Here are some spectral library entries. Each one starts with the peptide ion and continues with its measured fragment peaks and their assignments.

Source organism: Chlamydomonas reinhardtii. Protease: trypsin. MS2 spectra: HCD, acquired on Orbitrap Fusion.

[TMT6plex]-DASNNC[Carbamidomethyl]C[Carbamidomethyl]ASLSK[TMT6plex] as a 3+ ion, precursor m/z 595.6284
116.017	2,
133.043	19 "immonium C(cam)",
173.129	5,
178.065	3,
184.072	2,
204.081	2 "int(C[Carbamidomethyl]A-CO)",
212.067	2,
230.171	9 "cleaved tag",
232.076	2 "int(C[Carbamidomethyl]A)",
299.099	2,
300.153	3,
301.097	7 "int(C[Carbamidomethyl]AS-H2O)",
319.108	3 "int(C[Carbamidomethyl]AS)",
345.198	4 "b(1)",
348.662	3,
357.175	3,
357.668	10,
365.688	2,
366.180	24,
374.696	9,
376.276	27 "y(1)",
391.685	3,
392.179	8,
400.691	15,
416.235	17 "b(2)",
417.683	3,
418.177	10,
426.196	5,
426.689	15,
435.202	12,
437.192	2,
437.684	4,
446.196	16,
458.198	2,
462.306	4,
463.309	100 "y(2)",
472.195	2,
485.257	4 "b(3)-H2O",
503.268	17 "b(3)",
516.226	2,
520.295	2,
564.307	3,
573.887	2,
576.394	35 "y(3)",
586.886	2,
589.318	2 "a(4)",
599.298	3 "b(4)-H2O",
616.314	2,
617.311	35 "b(4)",
645.415	4 "y(4)-H2O",
662.425	2,
663.426	57 "y(4)",
703.360	4 "a(5)",
714.328	3 "b(5)-NH3",
716.454	4 "y(5)-H2O",
731.355	28 "b(5)",
734.464	28 "y(5)",
800.377	10,
863.391	6 "a(6)",
891.387	14 "b(6)",
894.496	10 "y(6)",
960.409	3,
1051.418	3 "b(7)",
1191.476	3 "b(9)-H2O"
Conf.: very high

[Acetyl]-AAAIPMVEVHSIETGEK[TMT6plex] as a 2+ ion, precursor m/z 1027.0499
110.071	2 "immonium H",
138.055	3,
157.098	3 "a(2)",
173.468	15,
185.092	52 "b(2)",
201.105	3 "int(PM-CO)",
204.087	4,
228.134	13 "a(3)",
229.100	12 "int(PM)",
230.171	9 "cleaved tag",
256.129	100 "b(3)",
328.169	8 "int(PMV)",
341.220	3 "a(4)",
369.213	14 "b(4)",
376.277	14 "y(1)",
429.216	3,
455.104	3,
457.212	22 "int(PMVE)",
466.268	3 "b(5)",
472.135	3,
528.284	6,
556.282	12 "int(PMVEV)",
562.340	10 "y(3)",
565.306	7 "y(8)^2+",
614.847	2 "y(9)^2+",
663.389	17 "y(4)",
665.344	3,
670.364	3,
679.377	6,
693.339	9 "int(PMVEVH)",
728.899	6 "y(11)^2+",
762.357	3,
774.427	3 "y(5)-H2O",
780.382	4,
791.409	3,
792.430	26 "y(5)",
794.421	3 "y(12)^2+",
833.942	9 "y(13)-H2O^2+",
842.444	3,
842.944	59 "y(13)^2+",
875.446	6,
893.456	4,
899.484	5 "y(14)^2+",
904.488	4,
905.514	24 "y(6)",
974.535	4 "y(7)-H2O",
991.545	3,
992.547	51 "y(7)",
1022.500	5,
1111.590	4 "y(8)-H2O",
1128.603	3,
1129.606	51 "y(8)",
1148.575	3 "b(11)",
1195.617	5,
1196.633	5,
1228.674	17 "y(9)",
1339.709	3 "y(10)-H2O",
1357.724	17 "y(10)",
1366.662	3,
1456.788	8 "y(11)",
1587.801	5,
1666.842	3,
1684.879	30 "y(13)",
1930.215	3
Conf.: very high

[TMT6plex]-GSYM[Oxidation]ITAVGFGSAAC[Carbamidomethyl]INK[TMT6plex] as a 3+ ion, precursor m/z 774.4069
107.967	8,
120.081	30 "immonium F",
136.075	10 "immonium Y",
138.055	10,
173.092	9,
173.151	8,
173.473	100,
175.119	8,
230.170	33 "cleaved tag",
248.181	9,
261.122	9,
343.248	9,
376.275	41 "y(1)",
440.727	12,
449.735	9,
473.329	23,
476.248	11,
490.321	26 "y(2)",
526.278	8,
539.341	12,
600.355	9,
603.404	18 "y(3)",
610.377	8,
670.424	9,
684.331	14 "b(4)",
713.474	8,
720.384	16,
726.813	43,
743.905	8,
760.386	9,
761.434	9,
762.419	13,
763.430	26 "y(4)",
772.478	8,
810.943	9 "y(14)-NH3^2+",
819.444	8 "y(14)^2+",
834.470	19 "y(5)",
842.510	16,
898.459	14 "b(6)",
902.483	9,
905.492	8 "y(6)",
910.530	8,
942.525	9,
953.557	8,
969.020	9,
969.494	31 "b(7)",
992.545	8 "y(7)",
1017.532	8,
1018.539	11,
1047.568	11,
1048.553	11,
1067.133	8,
1068.549	15 "b(8)",
1075.590	9,
1083.549	10,
1099.637	9,
1105.623	9,
1120.531	10,
1125.583	13 "b(9)",
1173.565	10,
1202.685	8,
1222.518	18,
1254.647	8 "b(10)-H2O",
1288.478	8
Conf.: very high

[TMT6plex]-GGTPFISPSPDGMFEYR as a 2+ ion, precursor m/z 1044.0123
107.966	16,
116.055	10,
136.075	9 "immonium Y",
138.055	14,
173.473	50,
175.119	25 "y(1)",
204.087	10,
217.014	8,
222.011	7,
230.170	31 "cleaved tag",
248.179	9,
270.111	8,
272.413	8,
287.190	10 "b(1)",
287.448	7,
318.303	7,
321.154	13 "y(2)-NH3",
330.600	8,
338.182	27 "y(2)",
344.214	17 "b(2)",
401.235	8,
417.267	39 "a(3)",
445.261	64 "b(3)",
509.643	8,
661.381	17,
689.382	52 "b(5)",
735.050	8,
756.775	8,
774.468	26 "a(6)",
802.337	100,
802.465	20 "b(6)",
861.502	9,
871.503	13,
880.554	10,
889.507	34,
927.810	9,
966.982	8,
968.160	7,
1014.430	18 "y(8)",
1022.003	10,
1022.490	22,
1034.991	16,
1035.514	23,
1073.582	15 "b(9)",
1121.533	7,
1166.776	8,
1181.494	8 "y(10)-NH3",
1183.997	9,
1198.531	39 "y(10)",
1212.082	8,
1248.508	8,
1285.571	58,
1290.455	9,
1328.753	7,
1398.643	9 "y(12)",
1399.640	13 "y(12) isotope",
1529.466	8,
1642.757	28 "y(14)",
1643.782	9,
1708.464	9,
1768.860	8,
1857.752	7,
1872.886	7,
1930.913	19
Conf.: very high

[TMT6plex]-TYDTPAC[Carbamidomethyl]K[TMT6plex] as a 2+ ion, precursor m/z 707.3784
138.055	22,
145.050	9,
163.060	11,
168.066	10,
173.148	8,
173.463	8,
173.482	10,
175.118	8,
176.158	4,
186.075	6,
204.087	18,
230.170	50 "cleaved tag",
287.192	5,
303.220	6 "a(1)",
331.217	21 "b(1)",
376.276	14 "y(1)",
494.281	15 "b(2)",
500.312	7,
536.307	15 "y(2)",
560.333	96,
581.316	9 "a(3)",
607.343	7 "y(3)",
609.309	100 "b(3)",
650.330	4,
661.377	4,
661.873	70,
666.335	5,
674.377	5,
674.879	38,
675.309	9,
682.363	6 "a(4)",
684.867	5,
685.365	25,
689.359	5,
697.875	7,
698.372	27 "precursor-H2O^2+",
704.399	68 "y(4)",
710.357	36 "b(4)",
742.901	43,
761.423	9,
762.415	4,
799.382	10,
804.439	5,
805.446	80 "y(5)",
808.920	8,
823.929	20,
878.447	12 "b(6)",
890.439	5,
904.946	5,
920.473	20 "y(6)",
1038.486	11 "b(7)",
1056.495	9,
1083.537	22 "y(7)",
1119.660	70,
1184.591	23,
1214.615	6,
1238.607	8,
1239.588	5,
1240.616	7,
1241.624	9,
1255.617	8,
1256.620	73,
1258.630	93,
1322.731	16
Conf.: very high